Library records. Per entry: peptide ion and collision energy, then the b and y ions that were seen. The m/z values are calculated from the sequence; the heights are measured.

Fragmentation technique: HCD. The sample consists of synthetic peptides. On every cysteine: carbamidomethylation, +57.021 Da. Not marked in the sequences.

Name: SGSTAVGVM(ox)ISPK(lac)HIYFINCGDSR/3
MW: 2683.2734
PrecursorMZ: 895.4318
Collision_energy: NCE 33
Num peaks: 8
145.061 15 b2
175.119 40 y1
232.093 14 b3
262.151 100 y2
404.178 42 b5
503.246 9 b6
1091.525 6 y18++
1227.101 23 y21++

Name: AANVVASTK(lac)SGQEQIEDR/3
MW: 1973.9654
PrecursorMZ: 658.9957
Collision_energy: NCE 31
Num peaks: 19
143.081 19 b2
175.119 100 y1
257.124 51 b3
290.146 16 y2
356.193 34 b4
419.188 23 y3
526.298 12 b6
532.273 16 y4
681.828 1 y11++
722.357 1 b14++
789.374 30 y6
917.432 11 y7
952.471 1 y17++
974.454 21 y8
1001.526 1 b10
1058.548 2 b11
1061.486 44 y9
1261.602 4 y10
1362.650 4 y11

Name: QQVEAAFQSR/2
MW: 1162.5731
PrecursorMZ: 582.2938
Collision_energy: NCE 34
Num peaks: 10
175.119 81 y1
257.124 100 b2
262.151 11 y2
390.210 18 y3
537.278 20 y4
608.315 27 y5
679.352 38 y6
808.395 58 y7
907.463 83 y8
1035.522 15 y9

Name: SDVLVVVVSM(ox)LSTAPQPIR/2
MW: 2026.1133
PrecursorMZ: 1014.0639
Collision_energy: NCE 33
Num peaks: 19
175.119 54 y1
203.066 13 b2
288.203 8 y2
302.135 85 b3
385.256 32 y3
415.219 72 b4
514.287 61 b5
610.367 100 y5
613.356 51 b6
681.404 37 y6
712.424 33 b7
782.452 33 y7
869.484 55 y8
982.568 37 y9
1216.635 34 y11
1315.704 25 y12
1414.772 22 y13
1513.841 23 y14
1514.813 18 b15

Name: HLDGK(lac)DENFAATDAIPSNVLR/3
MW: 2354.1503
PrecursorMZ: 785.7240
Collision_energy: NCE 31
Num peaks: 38
175.119 18 y1
212.103 2 b4++
251.150 5 b2
288.203 2 y2
312.161 2 b5++
343.203 18 y6++
366.177 2 b3
369.674 3 b6++
387.271 1 y3
491.217 7 b8++
492.777 1 y9++
501.314 3 y4
564.751 36 b9++
588.346 8 y5
600.270 8 b10++
623.315 8 b5
635.789 5 b11++
685.399 100 y6
686.312 12 b12++
738.342 6 b6
779.344 2 b14++
798.483 15 y7
867.384 5 b7
869.520 8 y8
884.413 1 b16++
981.427 22 b8
984.547 12 y9
1085.595 8 y10
1128.496 11 b9
1156.632 8 y11
1199.533 12 b10
1227.669 1 y12
1270.570 4 b11
1371.618 1 b12
1374.738 1 y13
1486.645 1 b13
1557.682 5 b14
1670.766 2 b15

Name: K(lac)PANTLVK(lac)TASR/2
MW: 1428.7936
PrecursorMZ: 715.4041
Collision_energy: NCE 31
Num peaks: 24
175.119 44 y1
262.151 12 y2
298.176 54 b2
333.188 25 y3
369.213 66 b3
423.756 2 y7++
434.236 46 y4
474.280 6 y8++
483.256 33 b4
531.301 3 y9++
566.820 2 y10++
584.304 18 b5
615.346 100 y11++
634.352 53 y5
733.420 69 y6
796.456 8 b7
846.504 52 y7
947.552 56 y8
996.572 3 b8
1061.595 61 y9
1097.620 2 b9
1132.632 84 y10
1168.657 1 b10
1229.685 63 y11

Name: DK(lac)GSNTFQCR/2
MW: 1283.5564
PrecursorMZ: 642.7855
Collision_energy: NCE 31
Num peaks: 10
175.119 100 y1
316.150 75 b2
338.151 10 b6++
373.172 43 b3
460.204 9 b4
574.247 9 b5
675.294 7 b6
825.367 4 y6
912.399 9 y7
969.421 71 y8

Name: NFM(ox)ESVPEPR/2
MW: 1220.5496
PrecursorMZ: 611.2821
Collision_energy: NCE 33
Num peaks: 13
175.119 15 y1
262.119 13 b2
272.172 75 y2
401.214 3 y3
409.154 15 b3
480.726 3 y8++
498.267 100 y4
538.197 3 b4
597.336 22 y5
625.229 2 b5
684.367 48 y6
813.410 65 y7
960.445 27 y8

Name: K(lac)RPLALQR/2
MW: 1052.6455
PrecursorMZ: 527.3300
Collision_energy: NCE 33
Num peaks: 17
175.119 55 y1
244.153 1 y4++
303.178 3 y2
319.703 4 b5++
349.221 8 y6++
357.224 25 b2
376.245 3 b6++
416.262 3 y3
427.272 3 y7++
440.274 2 b7++
487.299 7 y4
567.361 6 b4
600.383 4 y5
638.398 27 b5
697.436 100 y6
751.482 31 b6
879.541 30 b7

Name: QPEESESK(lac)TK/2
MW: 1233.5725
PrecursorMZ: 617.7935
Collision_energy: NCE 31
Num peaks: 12
147.113 100 y1
226.119 18 b2
248.160 36 y2
355.161 7 b3
448.277 13 y3
535.309 29 y4
553.764 23 y9++
664.351 10 y5
751.383 38 y6
880.426 20 y7
1009.468 10 y8
1088.474 4 b9

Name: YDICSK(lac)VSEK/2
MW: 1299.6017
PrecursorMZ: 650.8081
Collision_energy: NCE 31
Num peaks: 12
147.113 20 y1
276.155 8 y2
279.098 100 b2
363.187 55 y3
392.182 10 b3
455.221 2 y7++
462.256 22 y4
577.755 2 b9++
639.244 1 b5
662.372 25 y5
749.404 65 y6
938.429 1 b7

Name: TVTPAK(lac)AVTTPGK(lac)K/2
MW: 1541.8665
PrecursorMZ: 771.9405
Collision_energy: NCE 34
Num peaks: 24
147.113 9 y1
201.123 65 b2
302.171 21 b3
347.229 8 y2
399.224 1 b4
404.250 6 y3
470.261 18 b5
471.269 2 b9++
501.303 100 y4
537.314 5 y9++
572.832 2 y10++
602.351 24 y5
621.359 71 y11++
670.377 1 b6
671.882 26 y12++
703.398 45 y6
741.414 9 b7
802.467 41 y7
873.504 73 y8
1073.620 34 y9
1144.657 24 y10
1196.652 1 b12
1241.710 67 y11
1342.758 17 y12

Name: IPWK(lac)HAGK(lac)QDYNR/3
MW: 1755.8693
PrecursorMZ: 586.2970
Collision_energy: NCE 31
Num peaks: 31
175.119 45 y1
211.144 20 b2
226.616 1 y3++
289.162 11 y2
348.159 4 y5++
367.703 2 b5++
397.223 2 b3
403.221 3 b6++
431.732 1 b7++
448.217 8 y6++
452.225 52 y3
476.728 3 y7++
512.246 2 y8++
531.790 3 b8++
567.252 40 y4
580.776 47 y9++
597.340 1 b4
653.333 4 b10++
680.834 44 y10++
695.311 47 y5
734.398 5 b5
773.873 64 y11++
805.436 2 b6
822.400 100 y12++
862.457 1 b7
895.427 16 y6
952.448 42 y7
1023.485 47 y8
1062.573 2 b8
1160.544 40 y9
1360.660 6 y10